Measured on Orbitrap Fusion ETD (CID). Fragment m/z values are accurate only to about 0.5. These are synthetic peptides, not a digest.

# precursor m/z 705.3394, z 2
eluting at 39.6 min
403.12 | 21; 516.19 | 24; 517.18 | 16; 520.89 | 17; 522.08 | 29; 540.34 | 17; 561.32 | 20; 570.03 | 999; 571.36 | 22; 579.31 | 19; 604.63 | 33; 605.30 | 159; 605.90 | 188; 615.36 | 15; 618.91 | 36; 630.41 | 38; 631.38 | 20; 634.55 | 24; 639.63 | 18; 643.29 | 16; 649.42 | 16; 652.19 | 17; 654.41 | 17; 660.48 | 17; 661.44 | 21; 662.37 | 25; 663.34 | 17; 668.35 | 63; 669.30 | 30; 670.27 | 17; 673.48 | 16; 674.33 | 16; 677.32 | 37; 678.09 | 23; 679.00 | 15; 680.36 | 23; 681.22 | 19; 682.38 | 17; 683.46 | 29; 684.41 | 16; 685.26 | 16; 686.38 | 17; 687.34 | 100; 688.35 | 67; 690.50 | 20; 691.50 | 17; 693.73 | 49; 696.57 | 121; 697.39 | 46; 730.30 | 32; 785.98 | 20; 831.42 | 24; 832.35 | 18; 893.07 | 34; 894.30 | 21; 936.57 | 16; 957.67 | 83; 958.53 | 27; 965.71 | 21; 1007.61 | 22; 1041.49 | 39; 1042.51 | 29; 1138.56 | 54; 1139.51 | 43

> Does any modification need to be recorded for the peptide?
Yes. To be listed: carbamidomethylation on C11.

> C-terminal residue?
H = histidine.

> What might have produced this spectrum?
AEAPPLTDVLC(+57.02)SH [99%]

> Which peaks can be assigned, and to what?
y3 403.12, y4 516.19, b6-H2O 561.32, y10(2+) 570.03, y11(2+) 605.30, b7-H2O 662.37, b7 680.36, precursor-H2O(2+) 696.57, y6 730.30, y7 831.42, b10 1007.61, y9 1041.49, y9 M+1 1042.51, y10 1138.56, y10 M+1 1139.51

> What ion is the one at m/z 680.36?
m/z 680.36 corresponds to b7, i.e. the first 7 residues (AEAPPLT), charge 1+.

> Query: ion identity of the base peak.
The ion y10(2+) gives the peak at m/z 570.03; it corresponds to the last 10 residues (PPLTDVLCSH), charge 2+.